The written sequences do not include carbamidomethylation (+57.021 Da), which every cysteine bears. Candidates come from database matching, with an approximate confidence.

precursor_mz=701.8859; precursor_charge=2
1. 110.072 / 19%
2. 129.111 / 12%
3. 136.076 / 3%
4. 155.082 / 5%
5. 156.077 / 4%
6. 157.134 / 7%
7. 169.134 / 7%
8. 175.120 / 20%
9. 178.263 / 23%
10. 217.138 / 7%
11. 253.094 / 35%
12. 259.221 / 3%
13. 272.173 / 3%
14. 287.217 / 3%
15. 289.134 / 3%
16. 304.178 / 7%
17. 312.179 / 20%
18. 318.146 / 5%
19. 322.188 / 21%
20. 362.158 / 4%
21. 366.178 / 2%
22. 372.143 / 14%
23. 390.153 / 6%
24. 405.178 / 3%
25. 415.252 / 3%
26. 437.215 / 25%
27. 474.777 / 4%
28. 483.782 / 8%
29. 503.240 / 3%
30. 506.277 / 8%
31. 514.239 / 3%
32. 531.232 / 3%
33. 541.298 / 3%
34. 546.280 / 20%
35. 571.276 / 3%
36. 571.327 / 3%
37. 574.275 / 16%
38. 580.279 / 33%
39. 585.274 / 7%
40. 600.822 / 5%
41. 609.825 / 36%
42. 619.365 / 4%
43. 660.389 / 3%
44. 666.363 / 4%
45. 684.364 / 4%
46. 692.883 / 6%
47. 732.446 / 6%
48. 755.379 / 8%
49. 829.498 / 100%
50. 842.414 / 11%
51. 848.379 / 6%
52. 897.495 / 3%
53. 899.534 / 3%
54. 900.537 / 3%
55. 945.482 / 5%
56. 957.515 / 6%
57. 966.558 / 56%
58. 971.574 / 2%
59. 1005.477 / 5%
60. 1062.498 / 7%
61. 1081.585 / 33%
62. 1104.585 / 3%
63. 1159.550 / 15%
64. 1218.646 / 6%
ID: AIHDHPLITVMR (very strong, 99%)
Intensity explained: 65%
Cleavages seen: 9 of 11
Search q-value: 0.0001
Precursor neutral mass: 1401.757 Da
Residues whose order the peaks leave open: T9-M11
Fragment assignments: 175.120 y1 | 506.277 y4 | 619.365 y5 | 732.446 y6 | 829.498 y7 | 415.252 y7++ | 966.558 y8 | 483.782 y8++ | 1081.585 y9 | 541.298 y9++ | 1218.646 y10 | 609.825 y10++ | 666.363 y11++ | 322.188 b3 | 437.215 b4 | 574.275 b5 | 897.495 b8 | 289.134 y2-NH3 | 474.777 y8-H2O++ | 600.822 y10-H2O++ | 304.178 b3-H2O | 157.134 a2 | 546.280 a5 | 692.883 parent-H2O++ | 253.094 HD internal | 366.178 IHD internal | 390.153 HDH internal | 503.240 IHDH internal | 110.072 imm(H)
Further peaks fit a co-eluting peptide: LMPGYSGIASDHR (2+, m/z 702.34): 312.179 y2 | 514.239 y4 | 585.274 y5 | 755.379 y7 | 842.414 y8 | 1005.477 y9 | 1062.498 y10 | 1159.550 y11

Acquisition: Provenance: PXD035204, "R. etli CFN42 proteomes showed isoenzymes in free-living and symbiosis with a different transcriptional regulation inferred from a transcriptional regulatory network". The sample was sourced from Rhizobium etli CFN 42. Sample details: strain: CFN42; material: free-living cells; setting: free-living culture; time: 6 h growth; medium: minimal medium with ammonium chloride and succinate. Enzyme: trypsin. MS instrument: LTQ | fragmentation: HCD.